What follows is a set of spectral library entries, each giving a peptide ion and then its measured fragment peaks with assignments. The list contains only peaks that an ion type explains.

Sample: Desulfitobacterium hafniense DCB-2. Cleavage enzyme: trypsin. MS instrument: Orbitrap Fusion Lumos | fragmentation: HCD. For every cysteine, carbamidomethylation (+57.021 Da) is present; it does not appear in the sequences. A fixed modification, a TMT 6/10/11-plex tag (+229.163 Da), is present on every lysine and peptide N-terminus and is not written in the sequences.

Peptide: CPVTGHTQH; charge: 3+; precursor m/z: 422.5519
110.072,51% = H immonium
156.078,40% = y1
167.094,3% = internal GH-CO
173.130,5% = internal VT-CO
195.090,12% = internal GH
201.125,2% = internal VT
221.106,7% = internal HT-H2O
230.116,2% = internal TQ
230.172,14% = cleaved tag
239.116,6% = internal HT
261.627,3% = y4++
266.127,6% = y2-H2O
267.111,7% = y2-NH3
278.128,4% = internal TGH-H2O
296.138,11% = internal TGH
362.210,22% = a1
367.176,4% = y3-H2O
385.187,9% = y3
390.205,100% = b1
397.187,3% = internal TGHT
482.752,3% = b7-H2O++
487.259,3% = b2
492.261,9% = internal PVTGH
558.333,6% = a3
586.328,8% = b3
687.377,4% = b4
726.386,2% = b5-H2O
744.398,6% = b5
Chance of being right: 99%

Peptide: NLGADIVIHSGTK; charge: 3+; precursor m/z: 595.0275
110.072,100% = H immonium
223.157,3% = internal IH-CO
225.100,3% = internal HS
230.172,41% = cleaved tag
251.152,4% = internal IH
370.721,5% = y5-H2O++
376.280,30% = y1
379.726,8% = y5++
457.302,6% = b2
514.323,8% = b3
534.350,13% = y3
567.350,4% = b4-H2O
621.381,19% = y4
700.389,42% = b5
740.430,3% = y5-H2O
758.443,14% = y5
813.475,25% = b6
871.531,5% = y6
912.543,20% = b7
1025.630,7% = b8
Chance of being right: 99%

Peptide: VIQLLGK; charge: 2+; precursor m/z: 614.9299
214.157,2% = internal IQ-CO
230.172,100% = cleaved tag
242.152,12% = internal IQ
301.246,41% = a1
329.242,65% = b1
355.237,7% = internal IQL
376.279,15% = y1
414.332,6% = a2
416.274,2% = y2-NH3
433.301,44% = y2
442.327,34% = b2
542.392,7% = a3
546.387,39% = y3
570.387,55% = b3
606.417,4% = prec-NH3++
655.477,7% = a4
659.471,31% = y4
683.472,31% = b4
768.561,3% = a5
770.505,10% = y5-NH3
787.531,25% = y5
796.557,21% = b5
853.579,6% = b6
900.616,42% = y6
Chance of being right: 99%

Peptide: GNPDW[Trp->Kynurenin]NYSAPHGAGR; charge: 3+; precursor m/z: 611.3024
110.072,23% = H immonium
136.077,49% = Y immonium
158.094,5% = y1-NH3
175.120,15% = y1
195.089,6% = internal HG
207.126,7% = internal PH-CO
213.089,7% = internal PD
230.172,55% = cleaved tag
235.121,19% = internal PH
249.135,23% = y5++
287.194,11% = b1
297.662,15% = y6++
360.202,34% = y4
363.181,5% = internal APHG
373.243,16% = a2
401.238,100% = b2
480.235,5% = y5-NH3
497.262,23% = y5
577.289,9% = y6-NH3
594.315,80% = y6
613.320,55% = b4
665.353,22% = y7
752.385,46% = y8
803.394,18% = b5
889.444,5% = a6
899.428,4% = b6-H2O
915.449,17% = y9
917.439,28% = b6
1029.493,14% = y10
Chance of being right: 90%

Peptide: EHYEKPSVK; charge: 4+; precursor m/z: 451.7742
102.056,3% = E immonium
110.072,31% = H immonium
136.077,82% = Y immonium
157.099,4% = internal PS-CO
167.083,3% = internal PS-H2O
185.094,4% = internal PS
230.172,100% = cleaved tag
248.642,12% = b2++
330.174,5% = b3++
330.222,4% = y4++
331.221,13% = a1
359.216,36% = b1
376.279,38% = y1
382.554,5% = b5+++
394.696,10% = b4++
468.281,22% = a2
475.349,23% = y2
487.313,10% = internal EK
496.277,79% = b2
508.852,16% = y5++
542.355,3% = internal KPS
544.369,2% = y3-H2O
562.382,31% = y3
564.370,3% = y6-H2O++
573.327,8% = b5++
573.374,8% = y6++
641.425,3% = y4-H2O
650.377,3% = internal YEK
654.906,5% = y7++
659.342,6% = b3
659.435,31% = y4
671.398,9% = internal EKPS
788.385,7% = b4
Chance of being right: 99%